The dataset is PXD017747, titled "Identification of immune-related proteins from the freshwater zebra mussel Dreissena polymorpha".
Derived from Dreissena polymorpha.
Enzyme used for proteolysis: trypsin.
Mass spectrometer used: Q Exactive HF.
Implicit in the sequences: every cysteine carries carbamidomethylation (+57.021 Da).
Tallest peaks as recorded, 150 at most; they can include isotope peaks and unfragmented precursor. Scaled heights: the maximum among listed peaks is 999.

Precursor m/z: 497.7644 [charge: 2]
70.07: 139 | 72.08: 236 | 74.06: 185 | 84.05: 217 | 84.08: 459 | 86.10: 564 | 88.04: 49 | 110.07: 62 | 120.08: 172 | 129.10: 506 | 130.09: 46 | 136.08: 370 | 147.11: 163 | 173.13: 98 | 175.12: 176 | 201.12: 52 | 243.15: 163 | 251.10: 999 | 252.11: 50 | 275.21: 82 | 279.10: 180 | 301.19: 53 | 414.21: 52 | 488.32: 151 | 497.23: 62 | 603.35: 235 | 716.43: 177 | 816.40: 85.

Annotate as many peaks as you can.
147.11 is y1 +K, 275.21 is y2 +K, 488.32 is y4 +VN, 603.35 is y5 +D, 716.43 is y6 +I, 279.10 is b2 +DY, 129.10 is y1-H2O, 130.09 is y1-NH3, 88.04 is a1, 251.10 is a2, 243.15 is internal NK, 72.08 is V immonium, 84.08 is K-NH3 immonium, 86.10 is L/I immonium, 136.08 is Y immonium, 252.11 is a2 iso1

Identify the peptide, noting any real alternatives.
#1 DYIDVNKK: almost certain, 99%